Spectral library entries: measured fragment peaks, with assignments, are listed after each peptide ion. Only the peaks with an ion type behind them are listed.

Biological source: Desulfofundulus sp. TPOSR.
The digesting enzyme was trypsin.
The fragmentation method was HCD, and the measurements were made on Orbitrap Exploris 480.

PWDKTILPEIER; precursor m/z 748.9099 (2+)
102.055, int 163 <imm E>
159.094, int 148 <imm W>
175.120, int 480 <y(1)+>
256.146, int 467 <a(2)+>
284.140, int 596 <b(2)+>
340.191, int 84 <internal LPE>
399.168, int 465 <b(3)+>
417.250, int 307 <y(3)+>
527.265, int 319 <b(4)+>
628.317, int 228 <b(5)+>
643.342, int 949 <y(5)+>
700.382, int 150 <y(11)++>
723.383, int 93 <b(6)-H2O+>
738.421, int 97 <y(6)-H2O+>
739.905, int 176 <p-H2O++>
741.397, int 240 <b(6)+>
756.432, int 665 <y(6)+>
854.484, int 206 <b(7)+>
869.511, int 654 <y(7)+>
952.554, int 195 <y(8)-H2O+>
970.561, int 999 <y(8)+>
1098.666, int 352 <y(9)+>
1213.688, int 725 <y(10)+>
Certainty: 99%

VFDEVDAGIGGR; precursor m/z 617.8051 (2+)
102.056, int 104 <imm E>
120.082, int 481 <imm F>
175.120, int 314 <y(1)+>
219.151, int 521 <a(2)+>
228.136, int 601 <internal GIG>
247.145, int 208 <b(2)+>
289.165, int 85 <y(3)+>
362.176, int 173 <b(3)+>
392.148, int 88 <internal FDE>
459.273, int 200 <y(5)+>
491.218, int 102 <b(4)+>
530.305, int 445 <y(6)+>
645.337, int 658 <y(7)+>
744.405, int 373 <y(8)+>
873.452, int 347 <y(9)+>
988.474, int 999 <y(10)+>
1135.558, int 146 <y(11)+>
Certainty: 90%

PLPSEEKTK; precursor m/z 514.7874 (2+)
129.103, int 94 <y(1)-H2O+>
130.087, int 13 <y(1)-NH3+>
147.113, int 31 <y(1)+>
183.150, int 664 <a(2)+>
185.094, int 18 <internal PS>
211.145, int 251 <b(2)+>
248.162, int 16 <y(2)+>
296.126, int 13 <internal PSE-H2O>
314.136, int 16 <internal PSE>
376.259, int 33 <y(3)+>
400.713, int 51 <y(7)-H2O++>
409.718, int 466 <y(7)++>
443.180, int 52 <internal PSEE>
466.262, int 39 <y(8)++>
487.284, int 17 <y(4)-H2O+>
505.305, int 35 <y(4)+>
505.785, int 24 <p-H2O++>
571.276, int 98 <internal PSEEK>
634.347, int 43 <y(5)+>
672.324, int 61 <internal PSEEKT>
703.368, int 19 <y(6)-H2O+>
721.377, int 126 <y(6)+>
800.417, int 67 <y(7)-H2O+>
818.429, int 999 <y(7)+>
931.510, int 40 <y(8)+>
Certainty: 99%